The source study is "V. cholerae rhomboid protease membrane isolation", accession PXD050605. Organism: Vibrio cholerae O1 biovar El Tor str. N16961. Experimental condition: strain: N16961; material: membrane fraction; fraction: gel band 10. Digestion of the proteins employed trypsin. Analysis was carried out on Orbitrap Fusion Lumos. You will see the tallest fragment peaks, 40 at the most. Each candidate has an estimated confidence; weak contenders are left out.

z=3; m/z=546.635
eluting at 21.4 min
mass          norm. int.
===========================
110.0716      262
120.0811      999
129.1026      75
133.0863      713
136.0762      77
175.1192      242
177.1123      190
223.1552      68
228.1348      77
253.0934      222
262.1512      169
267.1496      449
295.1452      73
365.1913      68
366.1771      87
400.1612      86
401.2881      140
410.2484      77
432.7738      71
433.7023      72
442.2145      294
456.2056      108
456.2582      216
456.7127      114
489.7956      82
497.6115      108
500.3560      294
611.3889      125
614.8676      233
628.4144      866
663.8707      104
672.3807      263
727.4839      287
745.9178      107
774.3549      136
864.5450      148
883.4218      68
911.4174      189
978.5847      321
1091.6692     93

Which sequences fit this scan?
FFDHINHVQVILR (confidence 99%)

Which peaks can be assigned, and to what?
110.0716 (imm(H)); 120.0811 (imm(F)); 175.1192 (y1); 228.1348 (IN internal); 253.0934 (DH internal); 267.1496 (a2); 295.1452 (b2); 365.1913 (HIN internal); 366.1771 (DHI internal); 400.1612 (FDH internal); 401.2881 (y3); 410.2484 (y10 3+); 432.7738 (y7 2+); 489.7956 (y8 2+); 497.6115 (y12 3+); 500.3560 (y4); 611.3889 (y5-NH3); 614.8676 (y10 2+); 628.4144 (y5); 663.8707 (y11-NH3 2+); 672.3807 (y11 2+); 727.4839 (y6); 745.9178 (y12 2+); 774.3549 (b6); 864.5450 (y7); 883.4218 (a7); 911.4174 (b7); 978.5847 (y8); 1091.6692 (y9)